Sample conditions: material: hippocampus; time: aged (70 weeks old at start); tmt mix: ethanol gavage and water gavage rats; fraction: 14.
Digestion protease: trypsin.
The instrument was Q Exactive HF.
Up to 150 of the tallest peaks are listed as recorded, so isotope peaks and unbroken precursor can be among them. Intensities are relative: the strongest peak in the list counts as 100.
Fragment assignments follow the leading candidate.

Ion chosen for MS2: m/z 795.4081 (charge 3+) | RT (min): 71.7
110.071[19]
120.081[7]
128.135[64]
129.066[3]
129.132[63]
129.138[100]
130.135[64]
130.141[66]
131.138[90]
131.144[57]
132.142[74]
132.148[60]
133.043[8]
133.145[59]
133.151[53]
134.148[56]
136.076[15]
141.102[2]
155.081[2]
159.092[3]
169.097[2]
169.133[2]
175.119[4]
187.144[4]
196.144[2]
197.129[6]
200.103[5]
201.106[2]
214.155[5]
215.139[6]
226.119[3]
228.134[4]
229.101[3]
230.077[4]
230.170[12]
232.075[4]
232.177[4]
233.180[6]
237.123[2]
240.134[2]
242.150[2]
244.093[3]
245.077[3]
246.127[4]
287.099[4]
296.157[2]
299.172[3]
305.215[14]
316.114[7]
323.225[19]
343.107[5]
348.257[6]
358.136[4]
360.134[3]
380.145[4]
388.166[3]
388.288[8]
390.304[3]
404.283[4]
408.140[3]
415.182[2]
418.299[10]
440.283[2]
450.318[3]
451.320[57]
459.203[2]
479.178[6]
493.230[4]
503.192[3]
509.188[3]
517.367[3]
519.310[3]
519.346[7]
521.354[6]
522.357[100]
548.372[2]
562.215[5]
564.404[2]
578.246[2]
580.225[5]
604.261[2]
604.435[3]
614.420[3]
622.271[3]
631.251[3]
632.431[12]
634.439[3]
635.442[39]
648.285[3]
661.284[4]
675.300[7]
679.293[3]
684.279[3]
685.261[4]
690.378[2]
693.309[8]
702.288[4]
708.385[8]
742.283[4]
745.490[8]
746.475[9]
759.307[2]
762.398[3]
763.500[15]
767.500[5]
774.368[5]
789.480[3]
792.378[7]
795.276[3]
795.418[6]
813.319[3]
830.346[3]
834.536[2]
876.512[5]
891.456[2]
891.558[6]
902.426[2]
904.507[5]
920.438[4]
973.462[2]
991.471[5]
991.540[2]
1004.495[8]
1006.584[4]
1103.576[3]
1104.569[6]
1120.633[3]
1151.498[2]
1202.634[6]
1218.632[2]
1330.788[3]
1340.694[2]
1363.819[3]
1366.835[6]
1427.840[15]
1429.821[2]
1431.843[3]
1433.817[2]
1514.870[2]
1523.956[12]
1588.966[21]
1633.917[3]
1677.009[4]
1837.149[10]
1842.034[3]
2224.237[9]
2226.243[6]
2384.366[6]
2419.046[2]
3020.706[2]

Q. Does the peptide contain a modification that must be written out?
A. Yes. Reportable: carbamidomethylation on C10 and a TMTpro tag on K19.

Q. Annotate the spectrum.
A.
| m/z | ion |
|---|---|
| 128.135 | reporter ion |
| 129.066 | internal GA |
| 129.132 | reporter ion |
| 129.138 | reporter ion |
| 130.135 | reporter ion |
| 130.141 | reporter ion |
| 131.138 | reporter ion |
| 131.144 | reporter ion |
| 132.142 | reporter ion |
| 132.148 | reporter ion |
| 133.043 | imm. C(cam) |
| 133.145 | reporter ion |
| 133.151 | reporter ion |
| 134.148 | reporter ion |
| 136.076 | imm. Y |
| 187.144 | a2 |
| 197.129 | b2-H2O |
| 200.103 | internal QA |
| 201.106 | internal QA isotope |
| 214.155 | internal QI-CO |
| 215.139 | b2 |
| 228.134 | internal VQ |
| 230.077 | internal ND |
| 232.075 | internal AC(+57.02) |
| 242.150 | internal QI |
| 244.093 | internal DGA |
| 245.077 | internal DE |
| 287.099 | internal NDG |
| 299.172 | internal AVQ |
| 305.215 | intact tag |
| 316.114 | internal DEA |
| 358.136 | internal NDGA |
| 360.134 | internal QAC(+57.02) |
| 380.145 | internal TYD |
| 388.166 | internal C(+57.02)LN |
| 408.140 | internal YDE |
| 415.182 | internal DEAV |
| 451.320 | y1 |
| 459.203 | internal VQAC(+57.02) |
| 479.178 | internal YDEA |
| 493.230 | b4 |
| 503.192 | internal C(+57.02)LND |
| 509.188 | internal TYDE |
| 522.357 | y2 |
| 604.261 | b5-H2O |
| 622.271 | b5 |
| 635.442 | y3 |
| 675.300 | b6-H2O |
| 693.309 | b6 |
| 745.490 | y4-H2O |
| 746.475 | y4-NH3 |
| 763.500 | y4 |
| 774.368 | b7-H2O |
| 792.378 | b7 |
| 834.536 | y5 |
| 891.558 | y6 |
| 902.426 | b8-H2O |
| 920.438 | b8 |
| 973.462 | b9-H2O |
| 991.471 | b9 |
| 1006.584 | y7 |
| 1120.633 | y8 |
| 1151.498 | b10 |

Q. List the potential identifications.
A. LTYDEAVQAC(+57.02)LNDGAQIAK(+304.21) [very strong]

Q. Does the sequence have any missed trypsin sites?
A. No site was missed.